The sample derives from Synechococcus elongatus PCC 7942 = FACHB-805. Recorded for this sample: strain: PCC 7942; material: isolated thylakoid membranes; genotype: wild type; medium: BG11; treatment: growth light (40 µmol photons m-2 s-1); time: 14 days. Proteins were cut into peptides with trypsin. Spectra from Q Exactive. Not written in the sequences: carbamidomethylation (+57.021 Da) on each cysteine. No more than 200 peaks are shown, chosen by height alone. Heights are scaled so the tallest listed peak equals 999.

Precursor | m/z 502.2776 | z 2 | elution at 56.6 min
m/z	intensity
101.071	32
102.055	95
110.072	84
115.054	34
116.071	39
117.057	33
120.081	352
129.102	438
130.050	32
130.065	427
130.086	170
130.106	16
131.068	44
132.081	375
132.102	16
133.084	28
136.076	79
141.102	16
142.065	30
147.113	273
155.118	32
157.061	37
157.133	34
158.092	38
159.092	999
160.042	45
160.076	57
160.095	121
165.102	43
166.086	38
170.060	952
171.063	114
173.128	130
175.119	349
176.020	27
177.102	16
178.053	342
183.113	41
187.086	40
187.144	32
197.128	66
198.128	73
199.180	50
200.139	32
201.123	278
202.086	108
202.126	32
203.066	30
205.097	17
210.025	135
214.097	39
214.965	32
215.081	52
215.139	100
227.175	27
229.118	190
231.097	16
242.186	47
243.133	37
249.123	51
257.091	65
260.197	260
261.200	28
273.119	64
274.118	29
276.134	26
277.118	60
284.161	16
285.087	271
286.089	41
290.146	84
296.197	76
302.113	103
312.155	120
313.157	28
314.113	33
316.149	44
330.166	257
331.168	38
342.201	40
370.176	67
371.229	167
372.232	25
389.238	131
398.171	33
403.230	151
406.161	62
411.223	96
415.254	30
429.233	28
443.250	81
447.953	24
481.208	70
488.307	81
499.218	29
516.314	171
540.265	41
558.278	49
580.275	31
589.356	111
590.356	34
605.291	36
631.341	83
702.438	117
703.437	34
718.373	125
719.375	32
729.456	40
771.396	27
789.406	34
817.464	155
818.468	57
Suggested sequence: WDLTVELK, probability 99%
Modified residues: none
Chemical formula: C47H74N10O14
Calculated mass: 1002.5386 Da
Precursor mass error: +2.0 ppm
Protein match: ATPase (Synpcc7942_0181, Q31RV6)
Fragment ions:
  159.09 immonium W
  129.10 y1-H2O
  147.11 y1
  260.20 y2
  330.17 int. DLT
  130.09 y1-NH3
  371.23 y3-H2O
  817.46 y7
  389.24 y3
  160.10 immonium W iso1
  312.16 int. DLT-H2O
  702.44 y6
  589.36 y5
  302.11 b2
  102.06 immonium E
  443.25 int. LTVE
  488.31 y4
  818.47 y7 iso1
  242.19 y2-H2O
  342.20 int. VEL
  331.17 int. DLT iso1
  590.36 y5 iso1
  703.44 y6 iso1
  274.12 a2
  261.20 y2 iso1
  429.23 int. DLTV
  313.16 int. DLT-H2O iso1
  372.23 y3-H2O iso1
Another precursor seems to contribute: AKFEELASDLIDR [z=3] - y1 175.12, b2 200.14, y2 290.15, y3 403.23, y4 516.31, b5 605.29, y5 631.34, b6 718.37, y7 789.41